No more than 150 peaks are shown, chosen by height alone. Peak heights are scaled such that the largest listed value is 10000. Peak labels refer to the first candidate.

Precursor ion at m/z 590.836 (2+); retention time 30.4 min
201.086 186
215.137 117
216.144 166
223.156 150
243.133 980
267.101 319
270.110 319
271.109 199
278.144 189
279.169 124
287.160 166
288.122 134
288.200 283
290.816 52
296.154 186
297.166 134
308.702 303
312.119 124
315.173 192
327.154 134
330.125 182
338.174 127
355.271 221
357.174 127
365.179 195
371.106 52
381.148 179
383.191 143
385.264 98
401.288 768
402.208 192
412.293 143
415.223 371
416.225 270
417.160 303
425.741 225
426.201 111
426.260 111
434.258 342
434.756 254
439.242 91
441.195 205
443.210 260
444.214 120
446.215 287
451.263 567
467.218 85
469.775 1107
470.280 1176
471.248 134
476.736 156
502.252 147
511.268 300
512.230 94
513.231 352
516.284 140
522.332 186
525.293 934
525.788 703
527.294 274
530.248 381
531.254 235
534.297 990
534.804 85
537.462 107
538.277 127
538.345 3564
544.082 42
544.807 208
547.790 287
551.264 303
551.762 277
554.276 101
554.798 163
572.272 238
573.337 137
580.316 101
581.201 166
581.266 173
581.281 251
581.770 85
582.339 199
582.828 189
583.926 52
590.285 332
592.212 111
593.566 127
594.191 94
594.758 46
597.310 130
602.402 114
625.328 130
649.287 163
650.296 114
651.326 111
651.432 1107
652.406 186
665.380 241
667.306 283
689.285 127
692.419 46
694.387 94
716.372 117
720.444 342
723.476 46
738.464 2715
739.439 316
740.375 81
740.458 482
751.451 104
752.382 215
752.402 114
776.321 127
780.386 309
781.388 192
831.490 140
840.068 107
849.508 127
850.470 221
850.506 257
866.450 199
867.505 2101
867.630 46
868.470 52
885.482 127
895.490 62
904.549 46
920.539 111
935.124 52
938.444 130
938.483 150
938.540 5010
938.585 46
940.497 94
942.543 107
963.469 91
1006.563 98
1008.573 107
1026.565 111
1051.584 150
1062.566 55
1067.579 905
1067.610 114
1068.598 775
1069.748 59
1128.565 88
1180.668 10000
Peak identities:
  201.086 int EA
  215.137 a2
  243.133 b2
  270.110 int AES-H2O
  288.122 int AES
  288.200 y2
  401.288 y3
  417.160 int EAES
  425.741 y7-NH3(2+)
  434.258 y7(2+)
  434.756 y7(2+)+i
  443.210 b4
  444.214 b4+i
  451.263 int SIHI
  469.775 y8(2+)
  470.280 y8(2+)+i
  502.252 a5
  512.230 b5-H2O
  525.293 y9-H2O(2+)
  525.788 y9-NH3(2+)
  530.248 b5
  531.254 b5+i
  534.297 y9(2+)
  534.804 y9(2+)+i
  538.345 y4
  625.328 b6-H2O
  651.432 y5
  720.444 y6-H2O
  738.464 y6
  780.386 b7
  781.388 b7+i
  849.508 y7-H2O
  850.470 y7-NH3
  867.505 y7
  920.539 y8-H2O
  938.540 y8
  1006.563 b9
  1067.579 y9
  1180.668 prec
Peptide call: LEAESIHILR
Estimated confidence: high, 99%
Modifications: none
Molecular formula: C52H89N15O16
Intensity explained: 68%
Bonds covered: 9 of 9
Protein match: Sulfate adenylyltransferase subunit 2 (cysD, Q9A881)
Protein's organism: Caulobacter vibrioides
Stretches of unproven order: none

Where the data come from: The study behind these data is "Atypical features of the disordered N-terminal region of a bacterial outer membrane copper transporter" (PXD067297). Sample: Caulobacter vibrioides NA1000. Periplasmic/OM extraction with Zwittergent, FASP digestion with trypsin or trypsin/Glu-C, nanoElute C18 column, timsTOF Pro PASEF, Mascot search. Sample conditions: strain: NA1000; medium: PYE. Peptides were produced with trypsin as the protease. These spectra were measured on timsTOF Pro.